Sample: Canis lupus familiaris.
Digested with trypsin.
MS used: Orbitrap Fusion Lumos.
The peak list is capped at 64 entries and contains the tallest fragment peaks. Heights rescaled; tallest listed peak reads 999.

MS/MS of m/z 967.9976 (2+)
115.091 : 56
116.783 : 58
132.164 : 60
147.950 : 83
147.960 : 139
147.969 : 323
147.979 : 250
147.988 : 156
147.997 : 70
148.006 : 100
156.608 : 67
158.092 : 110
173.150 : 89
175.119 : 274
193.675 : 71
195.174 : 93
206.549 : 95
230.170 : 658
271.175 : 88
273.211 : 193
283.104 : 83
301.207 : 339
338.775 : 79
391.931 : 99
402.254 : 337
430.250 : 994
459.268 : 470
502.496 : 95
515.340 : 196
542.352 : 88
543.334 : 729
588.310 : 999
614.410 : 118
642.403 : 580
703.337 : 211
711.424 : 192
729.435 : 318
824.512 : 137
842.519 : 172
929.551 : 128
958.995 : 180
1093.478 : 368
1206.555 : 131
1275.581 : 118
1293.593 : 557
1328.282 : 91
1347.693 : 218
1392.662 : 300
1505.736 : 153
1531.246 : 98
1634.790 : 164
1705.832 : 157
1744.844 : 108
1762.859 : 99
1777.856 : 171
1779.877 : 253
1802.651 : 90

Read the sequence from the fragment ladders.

Precursor neutral mass is 1933.981 Da (m/z 967.9976, charge state 2+).

Reading the y ions from the C-terminus, with water plus a proton (19.018) as the start:
y1 175.119: +156.101 = R
y 459.268: +284.149 = perhaps Q + R (order unknown)
y 588.310: +129.042 = E
y 703.337: +115.027 = D
y 1093.478: +390.141 = unidentified residues
y 1206.555: +113.077 = L/I
y 1293.593: +87.038 = S
y 1392.662: +99.069 = V
y 1505.736: +113.074 = L/I
y 1634.790: +129.054 = E
End of the y ladder to MH+: 300.20 = A with the terminal +229.16

b fragments, read from the N-terminus, starting with one proton (1.007):
b1 301.207: +300.200 = A with the terminal +229.16
b2 430.250: +129.043 = E
b3 543.334: +113.084 = L/I
b4 642.403: +99.069 = V
b5 729.435: +87.032 = S
b6 842.519: +113.084 = L/I
b7 929.551: +87.032 = S
b 1347.693: +418.142 = unidentified residues

Given the precursor mass, the b ion at 929.551 and the y ion at 703.337 break bonds that are 303.11 apart: unidentified residues

The steps fix [TMT6plex]-AELVSLS<303.11>DE<284.149>R, where a mass stands for residues that they leave open. Any L could be I.

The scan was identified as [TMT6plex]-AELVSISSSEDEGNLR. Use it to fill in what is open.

303.11 Da is SSE, whose residues add up to 303.107.
284.149 Da is GNL, whose residues add up to 284.148.
The peptide's calculated mass is 1933.980 Da.

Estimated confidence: very strong, 99%
Annotation: 588.310 y5; 430.250 b2; 543.334 b3; 230.170 whole tag; 642.403 b4; 1293.593 y12; 459.268 y4; 1093.478 y10; 301.207 b1; 402.254 a2; 729.435 b5; 1392.662 y13; 175.119 y1; 1347.693 b11; 703.337 y6; 515.340 a3; 273.211 a1; 711.424 b5-H2O; 958.995 p-H2O²⁺; 842.519 b6; 1634.790 y15; 1505.736 y14; 824.512 b6-H2O; 1206.555 y11; 929.551 b7; 614.410 a4; 1275.581 y12-H2O; 158.092 y1-NH3; 271.175 y2-NH3